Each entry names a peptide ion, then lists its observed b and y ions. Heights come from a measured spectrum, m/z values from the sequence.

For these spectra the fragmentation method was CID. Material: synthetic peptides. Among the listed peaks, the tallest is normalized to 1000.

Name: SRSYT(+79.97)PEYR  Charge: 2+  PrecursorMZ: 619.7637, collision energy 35
1064.408=20 b8
995.387=20 y7
908.355=10 y6
901.345=140 b7
772.303=10 b6
745.292=20 y5
675.250=20 b5
576.248=90 y8^2
564.278=1000 y4
532.708=30 b8^2
494.236=40 b4
467.225=10 y3
454.681=10 y6^2
373.149=10 y5^2
338.182=380 y2
244.140=30 b2

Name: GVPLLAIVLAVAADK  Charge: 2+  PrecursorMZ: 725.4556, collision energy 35
1303.798=20 b14
1293.814=10 y13
1188.771=40 b13
1117.734=160 b12
1083.677=40 y11
1046.697=120 b11
970.593=130 y10
947.629=210 b10
899.556=140 y9
876.592=270 b9
786.472=130 y8
763.508=130 b8
696.945=230 y14^2
687.404=160 y7
664.439=120 b7
647.411=1000 y13^2
574.320=330 y6
551.355=120 b6
503.282=240 y5
480.318=80 b5
404.214=120 y4
367.234=20 b4
333.177=90 y3
262.140=20 y2

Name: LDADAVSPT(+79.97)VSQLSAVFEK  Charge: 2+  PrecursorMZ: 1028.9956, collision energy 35
1910.878=10 b18
1781.836=20 b17
1642.809=40 y15
1634.767=90 b16
1571.772=110 y14
1535.699=30 b15
1472.703=1000 y13
1464.662=10 b14
1385.671=790 y12
1377.630=60 b13
1288.618=470 y11
1264.546=20 b12
1136.487=20 b11
1107.604=130 y10
1049.455=50 b10
1008.536=960 y9
972.454=30 y18^2
950.387=30 b9
921.504=120 y8
914.940=100 y17^2
879.422=40 y16^2
821.908=60 y15^2
793.445=170 y7
786.389=30 y14^2
769.373=40 b8
736.855=40 y13^2
693.339=60 y12^2
680.361=250 y6
672.320=200 b7
644.813=60 y11^2
593.329=90 y5
585.288=290 b6
554.306=20 y10^2
522.292=120 y4
486.219=100 b5
423.224=290 y3
415.182=80 b4

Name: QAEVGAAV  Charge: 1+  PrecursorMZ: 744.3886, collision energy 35
627.310=1000 b7
556.273=570 b6
545.293=100 y6
485.235=80 b5
428.214=230 b4
416.250=250 y5
329.146=80 b3
317.182=30 y4

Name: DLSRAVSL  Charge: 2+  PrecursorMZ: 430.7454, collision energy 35
729.389=260 b7
642.357=1000 b6
632.373=510 y6
545.341=40 y5
543.289=50 b5
472.251=30 b4
389.239=20 y4
373.232=20 y7^2
365.198=110 b7^2
321.682=20 b6^2
318.202=30 y3
316.150=20 b3
229.118=180 b2
219.134=670 y2
132.102=80 y1

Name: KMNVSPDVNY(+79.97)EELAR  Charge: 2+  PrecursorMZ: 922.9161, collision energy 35
1716.730=20 y14
1670.713=30 b14
1599.676=20 b13
1585.689=70 y13
1486.592=30 b12
1471.646=100 y12
1372.578=500 y11
1357.549=30 b11
1285.546=1000 y10
1228.507=10 b10
1188.493=200 y9
1073.466=380 y8
985.477=20 b9
974.398=190 y7
871.434=60 b8
860.355=80 y6
858.869=30 y14^2
835.860=10 b14^2
793.348=20 y13^2
772.366=170 b7
736.327=10 y12^2
686.793=80 y11^2
657.339=20 b6
643.277=120 y10^2
617.325=50 y5
560.286=160 b5
488.283=60 y4
473.254=110 b4
374.186=20 b3
359.240=60 y3